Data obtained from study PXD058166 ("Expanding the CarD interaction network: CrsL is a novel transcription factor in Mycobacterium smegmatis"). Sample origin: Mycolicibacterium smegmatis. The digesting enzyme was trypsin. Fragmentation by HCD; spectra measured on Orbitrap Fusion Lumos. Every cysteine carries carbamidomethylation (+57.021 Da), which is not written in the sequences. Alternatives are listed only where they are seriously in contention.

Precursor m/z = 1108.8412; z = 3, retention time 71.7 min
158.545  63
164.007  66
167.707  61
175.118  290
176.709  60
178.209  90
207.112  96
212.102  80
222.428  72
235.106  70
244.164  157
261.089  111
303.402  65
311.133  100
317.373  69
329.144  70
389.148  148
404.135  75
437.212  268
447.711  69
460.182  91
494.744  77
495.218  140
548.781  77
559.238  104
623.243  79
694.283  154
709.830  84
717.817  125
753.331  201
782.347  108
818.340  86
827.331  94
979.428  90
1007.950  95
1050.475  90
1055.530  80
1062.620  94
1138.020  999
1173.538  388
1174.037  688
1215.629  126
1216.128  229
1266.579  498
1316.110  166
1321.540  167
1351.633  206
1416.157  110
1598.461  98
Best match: AYMEQAVWAPYGNEQLATFLSDRMDFDR
ID confidence: 90%
Mods: none; Error: +0.1 ppm; Intensity explained: 60%; Bonds covered: 8 of 27; From protein: Extracellular solute-binding protein, family protein 5, putative (MSMEG_0643, A0QQ65); Residues: 507-534; Taxon: Mycolicibacterium smegmatis
Fragment assignments: 175.118 -> y1 | 207.112 -> a2 | 235.106 -> b2 | 261.089 -> int(ME) | 311.133 -> int(EQA-H2O) | 329.144 -> int(EQA) | 389.148 -> int(MEQ) | 437.212 -> y3 | 460.182 -> int(MEQA) | 623.243 -> b5 | 694.283 -> b6 | 979.428 -> b8 | 1050.475 -> b9 | 1138.020 -> y19(2+) | 1173.538 -> y20(2+) | 1174.037 -> y20(2+) iso1 | 1266.579 -> y21(2+) | 1316.110 -> y22(2+) | 1351.633 -> y23(2+)